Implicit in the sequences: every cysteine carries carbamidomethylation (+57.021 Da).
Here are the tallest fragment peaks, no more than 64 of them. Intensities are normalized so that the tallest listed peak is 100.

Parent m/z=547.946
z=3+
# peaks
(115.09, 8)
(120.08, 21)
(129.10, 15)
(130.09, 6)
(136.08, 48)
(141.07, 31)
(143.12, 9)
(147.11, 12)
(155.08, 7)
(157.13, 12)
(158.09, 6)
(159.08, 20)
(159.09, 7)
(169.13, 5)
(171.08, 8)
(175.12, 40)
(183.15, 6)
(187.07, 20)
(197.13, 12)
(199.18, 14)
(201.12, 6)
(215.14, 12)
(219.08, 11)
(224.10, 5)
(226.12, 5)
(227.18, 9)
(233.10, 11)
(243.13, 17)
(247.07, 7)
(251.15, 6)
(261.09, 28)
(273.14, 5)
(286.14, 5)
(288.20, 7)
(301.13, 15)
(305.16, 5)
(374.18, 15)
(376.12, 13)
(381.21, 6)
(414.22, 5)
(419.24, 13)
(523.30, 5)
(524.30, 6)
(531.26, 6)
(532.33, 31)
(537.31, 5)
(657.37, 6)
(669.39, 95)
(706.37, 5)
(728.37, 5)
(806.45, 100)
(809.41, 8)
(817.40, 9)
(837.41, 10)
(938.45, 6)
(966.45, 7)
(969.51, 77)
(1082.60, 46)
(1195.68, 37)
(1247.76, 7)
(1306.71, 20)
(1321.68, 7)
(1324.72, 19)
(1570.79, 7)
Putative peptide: ADMELLYHHLMLR, high
Formula: C73H116N20O19S2
Explained intensity: 73%
Bonds covered: 12 of 12
Protein: Linear gramicidin synthase subunit B (lgrB1, A0ABY3YSQ8)
Residues: 465-477
Protein's organism: Streptomyces rimosus
Residues whose order the peaks leave open: none
Annotated peaks:
ion	m/z
immonium Y	136.08
y1-NH3	158.09
a2	159.08
y1	175.12
b2	187.07
int. LL-CO	199.18
int. EL-CO	215.14
int. DM-CO	219.08
int. LL	227.18
int. ME-CO	233.10
int. EL	243.13
int. DM	247.07
int. HL	251.15
int. ME	261.09
int. YH-CO	273.14
y2	288.20
int. YH	301.13
int. MEL	374.18
int. DME	376.12
int. LYH	414.22
y3	419.24
y4	532.33
y5	669.39
y6	806.45
y7	969.51
y8	1082.60
y9	1195.68
y10-H2O	1306.71
y10	1324.72
y12	1570.79

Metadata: Taxon: Streptomyces rimosus subsp. rimosus. Sample details: material: cells. Enzyme used for proteolysis: trypsin. Instrument of acquisition: Q Exactive HF. Where isotope peaks gave a fragment's charge, it was converted to its singly charged m/z.